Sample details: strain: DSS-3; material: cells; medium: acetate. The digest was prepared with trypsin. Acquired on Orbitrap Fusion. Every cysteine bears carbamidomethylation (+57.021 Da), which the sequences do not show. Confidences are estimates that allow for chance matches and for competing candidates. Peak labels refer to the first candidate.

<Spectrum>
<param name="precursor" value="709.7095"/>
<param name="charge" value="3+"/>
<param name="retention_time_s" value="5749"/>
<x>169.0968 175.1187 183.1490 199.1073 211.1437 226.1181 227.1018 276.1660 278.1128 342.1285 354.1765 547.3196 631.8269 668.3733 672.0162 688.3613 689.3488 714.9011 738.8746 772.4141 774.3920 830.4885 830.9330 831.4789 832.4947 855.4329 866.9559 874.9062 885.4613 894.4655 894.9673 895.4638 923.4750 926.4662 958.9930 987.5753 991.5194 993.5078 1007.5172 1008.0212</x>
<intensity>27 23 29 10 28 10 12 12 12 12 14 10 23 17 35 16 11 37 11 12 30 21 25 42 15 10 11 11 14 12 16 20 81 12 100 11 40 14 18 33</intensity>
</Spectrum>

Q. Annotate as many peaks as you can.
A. 175.1187 [y1 +R] | 547.3196 [y5] | 894.4655 [y8 +FAE] | 991.5194 [y9 +P] | 631.8269 [y11^2+ +RD] | 738.8746 [y13^2+ +VD] | 774.3920 [y14^2+ +A] | 830.9330 [y15^2+ +L] | 894.9673 [y17^2+ +GA] | 923.4750 [y18^2+ +G] | 958.9930 [y19^2+ +A] | 1007.5172 [y20^2+ +P] | 672.0162 [y20^3+] | 211.1437 [b2 +LP] | 183.1490 [a2] | 169.0968 [int. PA] | 226.1181 [int. PAG] | 354.1765 [int. PAGGA] | 895.4638 [y17^2+ isotope] | 1008.0212 [y20^2+ isotope]

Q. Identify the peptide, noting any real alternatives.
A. LPAGGALAVDRDPFAETVTAR
Conf.: 99%